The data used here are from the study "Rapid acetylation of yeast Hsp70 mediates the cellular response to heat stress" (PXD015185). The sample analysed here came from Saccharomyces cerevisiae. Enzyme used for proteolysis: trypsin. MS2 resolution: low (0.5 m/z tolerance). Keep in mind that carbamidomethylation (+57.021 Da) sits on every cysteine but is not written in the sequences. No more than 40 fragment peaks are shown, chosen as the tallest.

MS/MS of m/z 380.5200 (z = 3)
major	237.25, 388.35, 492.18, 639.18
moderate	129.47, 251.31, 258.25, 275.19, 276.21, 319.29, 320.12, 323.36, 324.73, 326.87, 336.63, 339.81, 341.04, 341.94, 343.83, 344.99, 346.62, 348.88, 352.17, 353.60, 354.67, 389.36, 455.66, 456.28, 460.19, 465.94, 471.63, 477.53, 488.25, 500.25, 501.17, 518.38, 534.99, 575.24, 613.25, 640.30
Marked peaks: 276.21 y2 | 492.18 y4 | 639.18 y5 | 320.12 y5^2+ | 275.19 b2 | 388.35 b3 | 501.17 b4 | 251.31 b4^2+ | 324.73 b5^2+ | 389.36 b3 isotope | 640.30 y5 isotope
Best match: HHLIM(ox)SEEK - 90%
PTMs: oxidation on M5
Bond coverage: 5 of 8
Protein: Uncharacterized protein YGR266W (YGR266W, P53326)
Protein positions: 510-518
Species: Saccharomyces cerevisiae
Order not fixed by the main ion series: S6-E7, E8-K9